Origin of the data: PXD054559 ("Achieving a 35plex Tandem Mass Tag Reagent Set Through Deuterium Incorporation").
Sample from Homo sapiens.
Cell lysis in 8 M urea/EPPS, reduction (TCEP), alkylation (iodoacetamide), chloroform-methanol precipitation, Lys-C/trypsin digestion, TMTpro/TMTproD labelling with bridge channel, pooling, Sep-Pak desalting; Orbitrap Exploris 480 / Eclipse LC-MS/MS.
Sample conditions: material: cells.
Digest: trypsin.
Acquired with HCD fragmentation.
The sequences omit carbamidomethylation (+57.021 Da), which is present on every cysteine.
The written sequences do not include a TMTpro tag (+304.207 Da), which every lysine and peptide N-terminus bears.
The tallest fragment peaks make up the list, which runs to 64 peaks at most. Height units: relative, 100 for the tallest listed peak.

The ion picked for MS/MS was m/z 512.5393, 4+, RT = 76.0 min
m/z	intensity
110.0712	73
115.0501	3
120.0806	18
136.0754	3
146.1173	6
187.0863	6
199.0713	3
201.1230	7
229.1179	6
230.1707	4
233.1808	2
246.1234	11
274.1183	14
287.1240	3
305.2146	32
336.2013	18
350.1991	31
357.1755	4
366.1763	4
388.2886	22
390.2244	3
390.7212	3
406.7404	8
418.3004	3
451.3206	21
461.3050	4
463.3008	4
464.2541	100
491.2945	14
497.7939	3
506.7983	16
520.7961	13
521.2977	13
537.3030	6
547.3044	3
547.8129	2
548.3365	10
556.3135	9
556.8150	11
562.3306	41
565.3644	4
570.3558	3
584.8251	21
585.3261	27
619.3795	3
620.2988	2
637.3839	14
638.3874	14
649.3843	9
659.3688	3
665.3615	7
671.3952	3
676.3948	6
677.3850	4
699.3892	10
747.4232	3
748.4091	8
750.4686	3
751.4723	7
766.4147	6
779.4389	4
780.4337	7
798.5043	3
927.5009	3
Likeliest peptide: WAHLDIAGVMTN[Ammonia-loss]K, probability 60%
Neutral mass: 2046.128 Da
Ions assigned:
110.07  immonium H
199.07  internal TN[Ammonia-loss]
201.12  internal LD-CO
229.12  internal LD
305.21  cleaved tag
350.20  b3²⁺
357.18  internal DIAG
366.18  internal HLD
406.74  b4²⁺
451.32  y1
463.30  a1
464.25  b5²⁺
491.29  b1
520.80  b6²⁺
521.30  b6²⁺+i
547.30  b7-H2O²⁺
548.34  y2
556.31  b7²⁺
556.82  b7²⁺+i
562.33  b2
584.83  b8²⁺
585.33  b8²⁺+i
649.38  y3
671.40  a3
699.39  b3
927.50  b5